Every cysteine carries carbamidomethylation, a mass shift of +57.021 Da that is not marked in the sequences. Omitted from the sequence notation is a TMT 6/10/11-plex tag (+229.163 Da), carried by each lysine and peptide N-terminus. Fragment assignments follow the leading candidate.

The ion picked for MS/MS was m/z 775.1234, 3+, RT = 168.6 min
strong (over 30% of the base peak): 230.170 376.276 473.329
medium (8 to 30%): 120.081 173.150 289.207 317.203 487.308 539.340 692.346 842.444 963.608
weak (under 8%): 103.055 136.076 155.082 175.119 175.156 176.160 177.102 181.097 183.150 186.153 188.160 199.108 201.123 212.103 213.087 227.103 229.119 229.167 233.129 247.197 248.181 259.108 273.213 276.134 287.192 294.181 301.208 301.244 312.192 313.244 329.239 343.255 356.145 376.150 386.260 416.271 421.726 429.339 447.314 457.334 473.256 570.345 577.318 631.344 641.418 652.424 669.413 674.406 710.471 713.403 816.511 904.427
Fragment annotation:
mz,ion
376.276,y1 +K
539.340,y2 +Y
652.424,y3 +I
963.608,y6 +PTL
710.471,y8++ +KV
816.511,y10++ +PD
317.203,b1 +S
577.318,b3 +PY
692.346,b4 +D
904.427,b6 +PD
631.344,b7++ +K
289.207,a1
386.260,a2
294.181,internal PTL-H2O
312.192,internal PTL
376.150,internal PYD
570.345,internal PDK
669.413,internal PDKV
136.076,immonium Y
230.170,intact tag
Hits:
1) SPYDPDKVPTLIYK	99%
Modified residues: only the fixed ones
Theoretical neutral mass: 2322.3444 Da
Error: +1.7 ppm
Taxon: Emiliania huxleyi
Neutral mass: 2322.348 Da
Order not shown by the fragments: P2-Y3, P5-D6, P9-L11

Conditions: Source species: Emiliania huxleyi. Proteins were digested with trypsin. Acquisition: HCD on Q Exactive HF.